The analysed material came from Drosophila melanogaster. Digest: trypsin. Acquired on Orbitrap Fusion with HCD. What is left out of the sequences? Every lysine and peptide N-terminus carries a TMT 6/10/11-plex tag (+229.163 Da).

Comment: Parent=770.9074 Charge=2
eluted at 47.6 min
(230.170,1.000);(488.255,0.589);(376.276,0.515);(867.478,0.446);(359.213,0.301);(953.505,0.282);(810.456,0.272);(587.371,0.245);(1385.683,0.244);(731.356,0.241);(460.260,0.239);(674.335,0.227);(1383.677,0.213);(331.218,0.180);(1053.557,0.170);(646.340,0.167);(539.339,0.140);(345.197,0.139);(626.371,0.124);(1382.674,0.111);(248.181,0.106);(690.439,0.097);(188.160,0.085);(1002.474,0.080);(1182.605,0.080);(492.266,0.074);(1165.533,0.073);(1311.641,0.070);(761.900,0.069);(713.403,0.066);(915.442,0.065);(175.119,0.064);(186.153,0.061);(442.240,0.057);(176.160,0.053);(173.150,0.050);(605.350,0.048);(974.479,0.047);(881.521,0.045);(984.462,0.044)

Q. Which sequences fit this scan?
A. EEWGPSSYK (firm, 99%)

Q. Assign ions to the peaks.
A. 230.170 is tag ion | 488.255 is b2 | 376.276 is y1 | 867.478 is y6 | 359.213 is b1 | 810.456 is y5 | 731.356 is b4 | 460.260 is a2 | 674.335 is b3 | 331.218 is a1 | 1053.557 is y7 | 646.340 is a3 | 539.339 is y2 | 626.371 is y3 | 1002.474 is b7 | 1182.605 is y8 | 1165.533 is b8 | 761.900 is precursor-H2O^2 | 713.403 is y4 | 915.442 is b6 | 974.479 is a7 | 984.462 is b7-H2O

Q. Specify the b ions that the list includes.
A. b1, b2, b3, b4, b6, b7 and b8.

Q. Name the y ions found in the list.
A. y1, y2, y3, y4, y5, y6, y7 and y8.

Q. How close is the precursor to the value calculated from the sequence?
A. Against the calculated m/z of 770.9060, the error is +1.8 ppm.

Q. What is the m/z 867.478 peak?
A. m/z 867.478 is due to y6, that is, the last 6 residues (GPSSYK), charge 1+.